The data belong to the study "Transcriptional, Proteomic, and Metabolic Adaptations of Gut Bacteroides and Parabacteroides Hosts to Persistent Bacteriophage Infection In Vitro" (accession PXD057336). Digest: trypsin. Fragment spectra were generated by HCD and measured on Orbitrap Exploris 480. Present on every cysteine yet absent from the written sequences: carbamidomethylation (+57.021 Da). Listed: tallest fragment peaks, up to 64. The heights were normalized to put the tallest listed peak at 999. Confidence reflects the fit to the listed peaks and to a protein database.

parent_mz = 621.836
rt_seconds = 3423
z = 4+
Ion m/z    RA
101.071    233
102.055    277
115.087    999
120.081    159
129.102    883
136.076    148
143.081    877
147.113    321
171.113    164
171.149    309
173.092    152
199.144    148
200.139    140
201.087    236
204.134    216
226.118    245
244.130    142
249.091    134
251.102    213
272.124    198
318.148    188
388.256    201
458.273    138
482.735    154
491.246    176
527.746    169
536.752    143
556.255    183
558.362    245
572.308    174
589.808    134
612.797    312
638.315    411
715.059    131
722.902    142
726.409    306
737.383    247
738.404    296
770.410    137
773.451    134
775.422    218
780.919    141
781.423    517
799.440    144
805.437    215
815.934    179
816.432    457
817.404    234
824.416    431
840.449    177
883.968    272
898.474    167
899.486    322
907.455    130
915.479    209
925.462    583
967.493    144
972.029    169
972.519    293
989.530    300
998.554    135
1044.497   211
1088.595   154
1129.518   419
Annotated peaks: 101.071 -> immonium Q | 102.055 -> immonium E | 115.087 -> a2 | 129.102 -> y1-H2O | 143.081 -> b2 | 147.113 -> y1 | 244.130 -> a3 | 272.124 -> b3 | 388.256 -> y4 | 558.362 -> y6 | 722.902 -> y14^2+ | 738.404 -> y22^3+ | 773.451 -> y8 | 781.423 -> y23^3+ | 824.416 -> b9-NH3 | 915.479 -> y18^2+ | 972.029 -> y19^2+ | 989.530 -> y10 | 1088.595 -> y11
Interpretation: AAEAAKIEGAQVEKVTDTNGLAAVK
Reliability: highly likely, 90%
Share of listed intensity explained: 41%; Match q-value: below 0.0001; Residues whose order the peaks leave open: A4-K6, E8-Q11, V12-K14, T16-D17, T18-N19, G20-L21, A22-V24
Another precursor seems to contribute: IGM(ox)TSVFSAEGK [z=2] - 171.113 -> b2 | 204.134 -> y2 | 318.148 -> b3 | 491.246 -> y5 | 638.315 -> y6 | 737.383 -> y7 | 925.462 -> y9 | 1129.518 -> y11